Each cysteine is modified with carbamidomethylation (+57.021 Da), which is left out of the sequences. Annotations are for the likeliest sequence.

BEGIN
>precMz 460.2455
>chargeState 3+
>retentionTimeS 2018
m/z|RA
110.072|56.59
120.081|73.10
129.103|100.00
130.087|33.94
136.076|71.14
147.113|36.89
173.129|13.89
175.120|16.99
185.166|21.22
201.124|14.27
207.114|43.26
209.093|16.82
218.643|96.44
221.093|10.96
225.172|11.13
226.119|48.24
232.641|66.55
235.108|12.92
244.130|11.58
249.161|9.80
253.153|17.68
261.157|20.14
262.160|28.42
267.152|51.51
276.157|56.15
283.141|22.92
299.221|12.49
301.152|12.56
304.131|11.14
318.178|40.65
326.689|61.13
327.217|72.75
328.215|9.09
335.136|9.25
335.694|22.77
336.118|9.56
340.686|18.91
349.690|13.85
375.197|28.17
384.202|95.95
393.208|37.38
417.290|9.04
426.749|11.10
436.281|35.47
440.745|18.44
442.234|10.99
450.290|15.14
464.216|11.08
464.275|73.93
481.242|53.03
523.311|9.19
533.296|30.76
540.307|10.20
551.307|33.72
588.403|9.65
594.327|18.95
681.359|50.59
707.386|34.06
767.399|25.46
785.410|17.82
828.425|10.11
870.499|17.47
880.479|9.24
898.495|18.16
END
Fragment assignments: 147.113 y1 +K, 261.157 y2 +N, 318.178 y3 +G, 481.242 y4 +Y, 594.327 y5 +L, 681.359 y6 +S, 828.425 y7 +F, 327.217 b3 +RLG, 464.275 b4 +H, 232.641 b4^2+, 551.307 b5 +S, 276.157 b5^2+, 349.690 b6^2+ +F, 785.410 b7 +S, 393.208 b7^2+, 898.495 b8 +L, 129.103 y1-H2O, 130.087 y1-NH3, 244.130 y2-NH3, 301.152 y3-NH3, 464.216 y4-NH3, 533.296 b5-H2O, 267.152 b5-H2O^2+, 340.686 b6-H2O^2+, 767.399 b7-H2O, 384.202 b7-H2O^2+, 880.479 b8-H2O, 440.745 b8-H2O^2+, 299.221 a3, 436.281 a4, 523.311 a5, 870.499 a8, 173.129 int. SL-CO, 201.124 int. SL, 207.114 int. SF-CO, 221.093 int. YG, 235.108 int. SF, 335.136 int. YGN, 110.072 imm. H, 120.081 imm. F, 136.076 imm. Y
Peptide candidates:
- RLGHSFSLYGNK (confidence 99%)
Modifications: none | Precursor error: -0.5 ppm | Cleavages seen: 9 of 11 | Protein match: Host cell factor 2 (HCFC2, Q9Y5Z7) | Observed mass: 1377.715 Da

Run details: This sample is of Homo sapiens origin. Fragment ions were generated by HCD.